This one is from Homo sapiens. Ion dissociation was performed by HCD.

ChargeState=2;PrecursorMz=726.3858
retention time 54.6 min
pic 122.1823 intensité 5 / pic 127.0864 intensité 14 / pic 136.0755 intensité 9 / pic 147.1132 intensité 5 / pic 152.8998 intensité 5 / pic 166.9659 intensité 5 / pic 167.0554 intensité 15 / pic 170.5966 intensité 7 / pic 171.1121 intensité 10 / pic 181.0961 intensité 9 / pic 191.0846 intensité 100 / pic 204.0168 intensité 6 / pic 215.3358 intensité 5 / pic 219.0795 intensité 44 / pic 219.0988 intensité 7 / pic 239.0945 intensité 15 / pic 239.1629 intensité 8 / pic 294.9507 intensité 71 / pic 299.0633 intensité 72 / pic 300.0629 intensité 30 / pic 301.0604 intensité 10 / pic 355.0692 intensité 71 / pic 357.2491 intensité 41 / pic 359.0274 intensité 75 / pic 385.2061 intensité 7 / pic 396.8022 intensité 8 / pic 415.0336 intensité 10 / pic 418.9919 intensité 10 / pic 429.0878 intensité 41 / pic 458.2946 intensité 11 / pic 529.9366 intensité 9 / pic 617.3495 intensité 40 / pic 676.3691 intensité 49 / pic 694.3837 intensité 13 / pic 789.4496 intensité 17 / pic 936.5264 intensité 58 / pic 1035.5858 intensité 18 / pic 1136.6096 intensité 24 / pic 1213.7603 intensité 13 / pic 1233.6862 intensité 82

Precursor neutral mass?
1450.757 Da, from (m/z − 1.00728) × 2.

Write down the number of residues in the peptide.
Peptide length = 13 residues.

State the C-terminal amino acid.
K = lysine.

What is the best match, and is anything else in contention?
M[Oxidation]APTVFLSMTPLK (99%)

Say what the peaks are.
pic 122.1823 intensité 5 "none" / pic 127.0864 intensité 14 "none" / pic 136.0755 intensité 9 "none" / pic 147.1132 intensité 5 "y(1)" / pic 152.8998 intensité 5 "none" / pic 166.9659 intensité 5 "none" / pic 167.0554 intensité 15 "none" / pic 170.5966 intensité 7 "none" / pic 171.1121 intensité 10 "none" / pic 181.0961 intensité 9 "none" / pic 191.0846 intensité 100 "a(2)" / pic 204.0168 intensité 6 "none" / pic 215.3358 intensité 5 "none" / pic 219.0795 intensité 44 "b(2)" / pic 219.0988 intensité 7 "none" / pic 239.0945 intensité 15 "none" / pic 239.1629 intensité 8 "none" / pic 294.9507 intensité 71 "none" / pic 299.0633 intensité 72 "none" / pic 300.0629 intensité 30 "none" / pic 301.0604 intensité 10 "none" / pic 355.0692 intensité 71 "none" / pic 357.2491 intensité 41 "y(3)" / pic 359.0274 intensité 75 "none" / pic 385.2061 intensité 7 "none" / pic 396.8022 intensité 8 "none" / pic 415.0336 intensité 10 "none" / pic 418.9919 intensité 10 "none" / pic 429.0878 intensité 41 "none" / pic 458.2946 intensité 11 "y(4)" / pic 529.9366 intensité 9 "none" / pic 617.3495 intensité 40 "y(11)++" / pic 676.3691 intensité 49 "y(6)" / pic 694.3837 intensité 13 "parent-CH4SO++" / pic 789.4496 intensité 17 "y(7)" / pic 936.5264 intensité 58 "y(8)" / pic 1035.5858 intensité 18 "y(9)" / pic 1136.6096 intensité 24 "none" / pic 1213.7603 intensité 13 "none" / pic 1233.6862 intensité 82 "y(11)"